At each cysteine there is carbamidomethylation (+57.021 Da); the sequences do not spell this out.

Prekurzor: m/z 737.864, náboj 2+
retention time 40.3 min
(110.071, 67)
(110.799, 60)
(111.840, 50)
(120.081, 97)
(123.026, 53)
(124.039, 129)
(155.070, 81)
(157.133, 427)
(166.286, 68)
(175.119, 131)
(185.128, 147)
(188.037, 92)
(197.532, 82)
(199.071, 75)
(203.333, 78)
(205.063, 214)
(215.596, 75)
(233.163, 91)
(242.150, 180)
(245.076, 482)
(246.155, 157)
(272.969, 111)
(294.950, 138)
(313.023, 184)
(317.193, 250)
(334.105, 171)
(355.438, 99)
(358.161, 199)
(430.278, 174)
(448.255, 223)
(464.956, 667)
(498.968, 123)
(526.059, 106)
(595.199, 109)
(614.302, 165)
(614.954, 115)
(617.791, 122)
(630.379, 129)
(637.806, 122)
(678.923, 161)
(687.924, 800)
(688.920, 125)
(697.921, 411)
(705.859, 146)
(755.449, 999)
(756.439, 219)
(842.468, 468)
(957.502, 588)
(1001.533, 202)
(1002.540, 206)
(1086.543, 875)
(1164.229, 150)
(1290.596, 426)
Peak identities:
175.12 y(1)
246.16 y(2)
317.19 y(3)
430.28 y(4)
755.45 y(7)
842.47 y(8)
957.50 y(9)
1086.54 y(10)
1290.60 y(12)
185.13 b(2)
242.15 b(3)
157.13 a(2)
705.86 precursor-CH4SO²⁺
205.06 GM[+15.9949] internal
245.08 ED internal
334.11 GM[+15.9949]E internal
First choice: AIGM[+15.9949]EDSPDLLAAR
Certainty: confident
Mods: oxidation on M4; Elemental formula: C61H103N17O23S; Bonds covered: 10 of 13; Protein: Asparagine synthetase [glutamine-hydrolyzing] (ASNS, P08243); Location: 287-300; Species: Homo sapiens; Precursor neutral mass: 1473.713 Da; Order taken from the database: A1-I2, P8-L10

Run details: In terms of species, the sample is from Homo sapiens. Which fragmentation method? HCD.